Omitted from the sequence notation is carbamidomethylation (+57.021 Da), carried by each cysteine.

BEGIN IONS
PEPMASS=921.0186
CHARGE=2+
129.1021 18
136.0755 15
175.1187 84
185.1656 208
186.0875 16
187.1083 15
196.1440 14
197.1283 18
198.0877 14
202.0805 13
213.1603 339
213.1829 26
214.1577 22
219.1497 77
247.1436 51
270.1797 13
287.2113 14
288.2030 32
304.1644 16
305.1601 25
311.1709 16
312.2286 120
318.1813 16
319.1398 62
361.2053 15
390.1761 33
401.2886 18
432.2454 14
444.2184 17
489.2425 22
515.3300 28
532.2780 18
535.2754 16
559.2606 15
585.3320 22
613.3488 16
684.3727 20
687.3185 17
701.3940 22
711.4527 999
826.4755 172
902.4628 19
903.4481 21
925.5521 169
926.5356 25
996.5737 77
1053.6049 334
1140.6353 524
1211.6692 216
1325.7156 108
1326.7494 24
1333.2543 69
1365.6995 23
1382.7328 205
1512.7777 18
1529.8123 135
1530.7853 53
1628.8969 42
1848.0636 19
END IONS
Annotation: 175.12 (y1), 185.17 (a2), 186.09 (int(NA)), 197.13 (int(PV)), 213.16 (b2), 219.15 (int(VF-CO)), 247.14 (int(VF)), 288.20 (y2), 304.16 (int(VFG)), 311.17 (int(PVN)), 312.23 (b3), 319.14 (int(FGN)), 390.18 (int(FGNA)), 401.29 (y3), 515.33 (y4), 684.37 (b7-NH3), 701.39 (b7), 711.45 (y6), 826.48 (y7), 925.55 (y8), 996.57 (y9), 1053.60 (y10), 1140.64 (y11), 1211.67 (y12), 1325.72 (y13), 1365.70 (y14-NH3), 1382.73 (y14), 1512.78 (y15-NH3), 1529.81 (y15), 1628.90 (y16)
Peptide candidates:
1. LVVFGNASGAVDPVNILR: 99%
Elemental formula: C83H137N23O24
Error: +1.1 ppm
Matched intensity: 87%
Bonds covered: 15 of 17
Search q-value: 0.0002
Source protein: Probable quinone oxidoreductase (BJF96_g8850, A0A2J8EYR9)
Location: 245-262
Species: Verticillium dahliae
Observed mass: 1840.023 Da

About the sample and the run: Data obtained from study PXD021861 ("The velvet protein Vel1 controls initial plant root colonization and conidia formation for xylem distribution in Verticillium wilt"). Taxon: Verticillium dahliae JR2. Mycelium grown 72 h in potato dextrose medium; lysate GFP-Trap pull-down, glycine elution, chloroform-methanol precipitation, RapiGest, trypsin digestion, StageTip cleanup; nanoLC on PepMap C18 50 cm column, Q Exactive HF, HCD, label-free quantification. The sample: strain: JR2; material: mycelium; medium: potato dextrose medium; time: 72 h growth; extract: GFP-Trap affinity pull-down. The peptides result from digestion with trypsin. Spectrometer: Q Exactive HF. Fragment m/z values are singly charged equivalents where a charge could be assigned, and as recorded otherwise.